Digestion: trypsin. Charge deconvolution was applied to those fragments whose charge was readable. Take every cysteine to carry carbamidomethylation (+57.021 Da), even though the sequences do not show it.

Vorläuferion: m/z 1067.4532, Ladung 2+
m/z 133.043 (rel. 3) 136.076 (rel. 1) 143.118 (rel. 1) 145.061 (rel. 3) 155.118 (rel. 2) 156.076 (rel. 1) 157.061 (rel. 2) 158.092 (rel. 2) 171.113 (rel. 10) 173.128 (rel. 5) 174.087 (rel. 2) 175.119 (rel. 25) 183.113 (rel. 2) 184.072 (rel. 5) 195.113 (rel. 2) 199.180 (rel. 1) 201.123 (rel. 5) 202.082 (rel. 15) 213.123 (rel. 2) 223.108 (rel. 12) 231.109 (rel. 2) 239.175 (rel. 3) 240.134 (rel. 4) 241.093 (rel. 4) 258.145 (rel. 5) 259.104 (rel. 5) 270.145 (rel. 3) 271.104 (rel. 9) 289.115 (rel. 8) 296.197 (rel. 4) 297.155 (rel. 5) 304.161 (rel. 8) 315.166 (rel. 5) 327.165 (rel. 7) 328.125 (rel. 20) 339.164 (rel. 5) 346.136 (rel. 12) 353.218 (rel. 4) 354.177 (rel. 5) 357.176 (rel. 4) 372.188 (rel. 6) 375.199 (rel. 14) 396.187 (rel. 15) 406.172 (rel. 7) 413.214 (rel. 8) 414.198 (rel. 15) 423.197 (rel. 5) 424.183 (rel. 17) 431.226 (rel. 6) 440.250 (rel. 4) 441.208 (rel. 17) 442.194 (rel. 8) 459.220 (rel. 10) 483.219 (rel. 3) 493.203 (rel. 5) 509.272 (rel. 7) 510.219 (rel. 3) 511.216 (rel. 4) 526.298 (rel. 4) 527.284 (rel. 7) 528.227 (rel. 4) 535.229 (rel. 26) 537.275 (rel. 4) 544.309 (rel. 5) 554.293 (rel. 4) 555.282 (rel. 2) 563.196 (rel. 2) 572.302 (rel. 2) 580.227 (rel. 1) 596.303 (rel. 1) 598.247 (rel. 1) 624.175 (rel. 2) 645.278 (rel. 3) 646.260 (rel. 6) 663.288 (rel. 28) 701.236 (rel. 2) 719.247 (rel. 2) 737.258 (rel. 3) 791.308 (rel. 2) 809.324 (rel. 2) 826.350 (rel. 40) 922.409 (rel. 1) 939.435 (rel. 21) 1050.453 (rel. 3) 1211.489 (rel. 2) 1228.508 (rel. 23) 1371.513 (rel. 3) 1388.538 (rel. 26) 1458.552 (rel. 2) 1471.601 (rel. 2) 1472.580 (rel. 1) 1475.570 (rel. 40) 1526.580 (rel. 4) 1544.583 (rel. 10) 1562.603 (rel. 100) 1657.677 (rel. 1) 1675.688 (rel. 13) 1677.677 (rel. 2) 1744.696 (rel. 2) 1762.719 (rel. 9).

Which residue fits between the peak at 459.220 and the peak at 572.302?
The two peaks differ by 113.082; this matches leucine or isoleucine (L/I), residue mass 113.084.

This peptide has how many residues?
It has 18 residues.

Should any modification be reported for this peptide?
None to report.

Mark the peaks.
175.119: y1, 304.161: y2, 375.199: y3, 535.229: y4, 663.288: y5, 826.350: y6, 939.435: y7, 1228.508: y9, 1388.538: y10, 1475.570: y11, 1562.603: y12, 1675.688: y13, 1762.719: y14, 171.113: b2, 258.145: b3, 372.188: b4, 459.220: b5, 572.302: b6, 158.092: y1-NH3, 645.278: y5-H2O, 646.260: y5-NH3, 809.324: y6-NH3, 922.409: y7-NH3, 1211.489: y9-NH3, 1371.513: y10-NH3, 1458.552: y11-NH3, 1544.583: y12-H2O, 1657.677: y13-H2O, 1744.696: y14-H2O, 240.134: b3-H2O, 354.177: b4-H2O, 441.208: b5-H2O, 442.194: b5-NH3, 554.293: b6-H2O, 555.282: b6-NH3, 143.118: a2, 431.226: a5, 544.309: a6, 145.061: internal-GS, 173.128: internal-SI-CO, 174.087: internal-SN-CO, 183.113: internal-SI-H2O, 184.072: internal-SN-H2O, 201.123: internal-SI, 202.082: internal-SN, 241.093: internal-GSN-H2O, 259.104: internal-GSN, 271.104: internal-SNS-H2O, 289.115: internal-SNS, 297.155: internal-NSI-H2O, 315.166: internal-NSI, 346.136: internal-GSNS, 563.196: internal-CCEL, 133.043: immonium C(cam), 136.076: immonium Y

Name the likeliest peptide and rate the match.
IGSNSISSCCELYQCAER
How sure: 99%

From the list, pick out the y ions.
y1, y2, y3, y4, y5, y6, y7, y9, y10, y11, y12, y13 and y14.